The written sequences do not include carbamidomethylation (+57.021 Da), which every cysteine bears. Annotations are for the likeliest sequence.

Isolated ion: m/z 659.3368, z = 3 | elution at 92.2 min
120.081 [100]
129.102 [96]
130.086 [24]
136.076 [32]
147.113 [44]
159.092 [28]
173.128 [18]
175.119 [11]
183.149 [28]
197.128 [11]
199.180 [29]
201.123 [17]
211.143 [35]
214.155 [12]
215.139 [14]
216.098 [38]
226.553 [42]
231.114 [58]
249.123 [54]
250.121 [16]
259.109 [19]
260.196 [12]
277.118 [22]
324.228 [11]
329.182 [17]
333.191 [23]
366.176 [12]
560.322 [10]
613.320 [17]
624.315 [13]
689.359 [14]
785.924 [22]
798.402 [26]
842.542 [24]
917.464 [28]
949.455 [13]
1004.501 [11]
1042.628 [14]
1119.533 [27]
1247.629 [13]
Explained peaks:
  147.113 y1 +K
  333.191 y2 +W
  560.322 y4 +NL
  689.359 y5 +E
  917.464 y7 +DL
  1004.501 y8 +S
  1119.533 y9 +D
  1247.629 y10 +K
  624.315 y10++
  785.924 y13++ +PLL
  277.118 b2 +EF
  129.102 y1-H2O
  130.086 y1-NH3
  259.109 b2-H2O
  249.123 a2
  183.149 internal PL-CO
  211.143 internal PL
  324.228 internal PLL
  120.081 Imm-F
  159.092 Imm-W
ID: EFEPLLKDSDLENLWK - 99%
Elemental formula: C91H138N20O29 | Error: -2.7 ppm | Intensity explained: 59% | Bonds covered: 10 of 15 | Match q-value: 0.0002 | Source protein: CRISPR system single-strand-specific deoxyribonuclease Cas10/Csm1 (subtype III-A) (Ferpe_1554, H9UDM8) | Protein positions: 177-192 | Taxon: Fervidobacterium pennivorans | Stretches of unproven order: E1-F2, P4-L6, D10-L11, N13-L14

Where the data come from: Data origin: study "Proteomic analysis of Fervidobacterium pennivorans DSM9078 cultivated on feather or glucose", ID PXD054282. Species of origin: Fervidobacterium pennivorans DSM 9078. Recorded for this sample: strain: DSM 9078; genome: CP003260. Digested with trypsin. These spectra were measured on Orbitrap Exploris 480.